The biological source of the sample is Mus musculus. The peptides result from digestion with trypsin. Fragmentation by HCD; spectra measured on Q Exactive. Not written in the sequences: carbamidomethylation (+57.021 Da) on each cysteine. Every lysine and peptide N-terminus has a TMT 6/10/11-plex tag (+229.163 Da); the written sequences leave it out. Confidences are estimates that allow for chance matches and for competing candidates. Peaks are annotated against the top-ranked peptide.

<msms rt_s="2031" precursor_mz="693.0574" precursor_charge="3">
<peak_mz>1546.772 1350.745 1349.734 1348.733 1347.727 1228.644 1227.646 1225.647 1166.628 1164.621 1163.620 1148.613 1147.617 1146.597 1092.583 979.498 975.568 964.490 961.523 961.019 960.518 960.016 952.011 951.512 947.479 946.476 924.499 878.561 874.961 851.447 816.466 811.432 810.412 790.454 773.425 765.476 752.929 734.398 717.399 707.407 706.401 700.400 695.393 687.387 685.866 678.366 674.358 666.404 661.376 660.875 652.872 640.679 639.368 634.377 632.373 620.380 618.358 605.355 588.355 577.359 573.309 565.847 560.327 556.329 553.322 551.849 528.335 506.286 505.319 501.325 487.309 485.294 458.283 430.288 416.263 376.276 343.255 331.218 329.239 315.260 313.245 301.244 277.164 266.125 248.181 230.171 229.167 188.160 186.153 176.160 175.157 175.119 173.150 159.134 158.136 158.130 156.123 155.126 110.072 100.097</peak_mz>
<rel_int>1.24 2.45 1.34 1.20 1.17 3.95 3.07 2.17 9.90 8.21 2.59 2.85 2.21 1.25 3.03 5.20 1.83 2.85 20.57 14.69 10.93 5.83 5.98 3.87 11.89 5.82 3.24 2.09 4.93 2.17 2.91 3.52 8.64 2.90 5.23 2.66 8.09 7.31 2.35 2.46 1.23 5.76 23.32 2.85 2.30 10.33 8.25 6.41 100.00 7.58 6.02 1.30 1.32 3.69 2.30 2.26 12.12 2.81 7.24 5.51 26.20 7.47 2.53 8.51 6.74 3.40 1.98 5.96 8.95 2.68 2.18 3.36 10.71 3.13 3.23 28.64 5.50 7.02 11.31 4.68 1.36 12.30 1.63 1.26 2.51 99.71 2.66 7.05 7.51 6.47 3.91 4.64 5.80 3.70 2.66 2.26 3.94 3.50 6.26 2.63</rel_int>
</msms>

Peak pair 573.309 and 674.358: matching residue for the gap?
Taking the difference yields 101.049, in agreement with threonine (T), residue mass 101.048.

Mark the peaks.
376.276 → y1
505.319 → y2
695.393 → y3
947.479 → y5
652.872 → y6++
752.929 → y8++
874.961 → y10++
329.239 → b1
458.283 → b2
573.309 → b3
674.358 → b4
773.425 → b5
565.847 → b6++
634.377 → b7++
851.447 → b10++
487.309 → y2-H2O
678.366 → y3-NH3
301.244 → a1
430.288 → a2
687.387 → p-NH3+++
110.072 → imm(H)
230.171 → cleaved tag

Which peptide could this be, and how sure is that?
VEDTVKHDW[+3.9949]EK
Chance of being right: 90%

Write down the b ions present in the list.
b1, b2, b3, b4, b5, b6, b7 and b10.

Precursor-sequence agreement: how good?
Calculation gives m/z 693.0559, hence an error of +2.1 ppm.

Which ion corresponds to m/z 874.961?
The ion at m/z 874.961 is y10++, corresponding to the last 10 residues (EDTVKHDWEK), charge 2+.